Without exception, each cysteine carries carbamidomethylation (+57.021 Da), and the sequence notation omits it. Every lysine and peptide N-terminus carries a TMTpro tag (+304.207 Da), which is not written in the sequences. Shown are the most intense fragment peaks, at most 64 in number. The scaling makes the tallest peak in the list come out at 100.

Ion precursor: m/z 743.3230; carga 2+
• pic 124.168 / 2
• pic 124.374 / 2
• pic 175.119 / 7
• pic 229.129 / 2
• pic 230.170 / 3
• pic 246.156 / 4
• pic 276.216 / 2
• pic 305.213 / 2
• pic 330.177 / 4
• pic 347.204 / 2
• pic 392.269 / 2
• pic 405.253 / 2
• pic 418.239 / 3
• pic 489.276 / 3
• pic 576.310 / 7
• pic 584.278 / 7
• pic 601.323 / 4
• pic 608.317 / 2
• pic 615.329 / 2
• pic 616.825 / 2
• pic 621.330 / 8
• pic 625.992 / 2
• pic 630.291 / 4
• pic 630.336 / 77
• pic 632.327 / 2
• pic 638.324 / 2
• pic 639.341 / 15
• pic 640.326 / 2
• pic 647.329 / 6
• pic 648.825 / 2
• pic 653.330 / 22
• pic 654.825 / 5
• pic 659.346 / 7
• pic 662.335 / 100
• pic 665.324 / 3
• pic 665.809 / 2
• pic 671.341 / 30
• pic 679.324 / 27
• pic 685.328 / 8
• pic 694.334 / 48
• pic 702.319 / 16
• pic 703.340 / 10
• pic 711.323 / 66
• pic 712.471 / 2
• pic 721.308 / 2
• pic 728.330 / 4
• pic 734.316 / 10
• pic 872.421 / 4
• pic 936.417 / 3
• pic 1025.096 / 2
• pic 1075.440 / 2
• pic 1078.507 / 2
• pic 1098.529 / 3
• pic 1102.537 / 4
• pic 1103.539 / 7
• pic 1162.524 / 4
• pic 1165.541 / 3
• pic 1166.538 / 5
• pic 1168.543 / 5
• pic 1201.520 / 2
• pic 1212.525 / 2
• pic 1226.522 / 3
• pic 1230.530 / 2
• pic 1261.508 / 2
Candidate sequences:
#1 M(ox)GSS(ph)M(ox)SAATAR (confidence 55%)
#2 M(ox)GS(ph)SM(ox)SAATAR (confidence 45%)
Species: Homo sapiens
Fragment assignments (top candidate): y1 = 175.119, y2-NH3 = 229.129, y2 = 246.156, whole tag = 305.213, y3-NH3 = 330.177, y3 = 347.204, y4 = 418.239, y5 = 489.276, y6 = 576.310, y7-CH4SO = 659.346, b4-H3PO4 = 665.324, precursor-H3PO4++ = 694.334, precursor-CH4SO++ = 711.323, precursor-H2O++ = 734.316, y10-H3PO4 = 936.417, b8-CH4SO = 1075.440

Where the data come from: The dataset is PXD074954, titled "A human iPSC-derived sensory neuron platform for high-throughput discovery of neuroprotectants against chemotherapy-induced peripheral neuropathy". Organism(s): Homo sapiens. Conditions of this sample: run type: fraction series; extract: Fe-NTA phosphopeptide enrichment; fraction: 16. The proteins had been digested by trypsin. The fragmentation method was HCD, and the measurements were made on Orbitrap Ascend.